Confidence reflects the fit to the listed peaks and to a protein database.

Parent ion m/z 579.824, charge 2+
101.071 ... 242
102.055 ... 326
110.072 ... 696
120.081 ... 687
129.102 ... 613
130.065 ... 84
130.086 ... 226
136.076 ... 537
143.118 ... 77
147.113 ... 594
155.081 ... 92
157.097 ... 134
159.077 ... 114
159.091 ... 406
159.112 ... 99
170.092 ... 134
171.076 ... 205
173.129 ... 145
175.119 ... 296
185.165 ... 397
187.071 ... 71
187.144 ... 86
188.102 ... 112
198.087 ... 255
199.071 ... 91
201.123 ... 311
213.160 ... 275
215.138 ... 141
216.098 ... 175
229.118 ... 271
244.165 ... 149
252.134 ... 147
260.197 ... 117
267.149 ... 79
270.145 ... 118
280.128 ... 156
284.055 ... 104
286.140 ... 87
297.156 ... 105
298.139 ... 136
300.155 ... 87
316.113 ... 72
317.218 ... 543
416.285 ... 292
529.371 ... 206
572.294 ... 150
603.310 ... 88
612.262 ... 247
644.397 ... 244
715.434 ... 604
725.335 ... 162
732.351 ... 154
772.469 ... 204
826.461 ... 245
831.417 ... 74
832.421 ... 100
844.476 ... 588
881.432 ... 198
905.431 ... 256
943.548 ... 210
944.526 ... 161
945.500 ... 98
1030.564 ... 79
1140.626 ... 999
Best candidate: QSVEADIVGLK
Confidence: 0.99
PTMs: none; Calculated monoisotopic mass: 1157.6292 Da; Matched intensity: 43%; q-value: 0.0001; Protein: Keratin, type 1, gene 19d (krt1-19d, Q1LXK0); Species: Danio rerio; Measured neutral mass: 1157.633 Da; Stretches of unproven order: Q1-S2
Identified fragments:
101.071 ... 242 <a1>
102.055 ... 326 <immonium E>
110.072 ... 696 <?>
120.081 ... 687 <?>
129.102 ... 613 <y1-H2O>
130.065 ... 84 <?>
130.086 ... 226 <y1-NH3>
136.076 ... 537 <?>
143.118 ... 77 <?>
147.113 ... 594 <y1>
155.081 ... 92 <?>
157.097 ... 134 <?>
159.077 ... 114 <?>
159.091 ... 406 <?>
159.112 ... 99 <?>
170.092 ... 134 <?>
171.076 ... 205 <?>
173.129 ... 145 <?>
175.119 ... 296 <?>
185.165 ... 397 <?>
187.071 ... 71 <?>
187.144 ... 86 <?>
188.102 ... 112 <a2>
198.087 ... 255 <b2-H2O>
199.071 ... 91 <b2-NH3>
201.123 ... 311 <?>
213.160 ... 275 <?>
215.138 ... 141 <?>
216.098 ... 175 <b2>
229.118 ... 271 <?>
244.165 ... 149 <?>
252.134 ... 147 <?>
260.197 ... 117 <y2>
267.149 ... 79 <?>
270.145 ... 118 <?>
280.128 ... 156 <?>
284.055 ... 104 <?>
286.140 ... 87 <?>
297.156 ... 105 <b3-H2O>
298.139 ... 136 <b3-NH3>
300.155 ... 87 <internal VEA>
316.113 ... 72 <internal EAD>
317.218 ... 543 <y3>
416.285 ... 292 <y4>
529.371 ... 206 <y5>
572.294 ... 150 <?>
603.310 ... 88 <?>
612.262 ... 247 <b6-H2O>
644.397 ... 244 <y6>
715.434 ... 604 <y7>
725.335 ... 162 <?>
732.351 ... 154 <?>
772.469 ... 204 <?>
826.461 ... 245 <y8-H2O>
831.417 ... 74 <?>
832.421 ... 100 <?>
844.476 ... 588 <y8>
881.432 ... 198 <b9-H2O>
905.431 ... 256 <?>
943.548 ... 210 <y9>
944.526 ... 161 <?>
945.500 ... 98 <?>
1030.564 ... 79 <?>
1140.626 ... 999 <?>

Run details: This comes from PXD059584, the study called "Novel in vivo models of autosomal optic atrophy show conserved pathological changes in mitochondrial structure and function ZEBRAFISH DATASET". Derived from Danio rerio. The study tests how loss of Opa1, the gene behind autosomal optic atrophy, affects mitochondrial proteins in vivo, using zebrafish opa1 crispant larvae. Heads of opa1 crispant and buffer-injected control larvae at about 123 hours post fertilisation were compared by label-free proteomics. 25 larval heads lysed in LYSE buffer with beads and sonication; iST kit (PreOmics) digestion; C18 nano-LC (Ultimate 3000 RSLCnano) on Q Exactive, HCD; MaxQuant label-free quantification. Cleavage enzyme: trypsin. MS used: Q Exactive. Charge deconvolution was applied to those fragments whose charge was readable.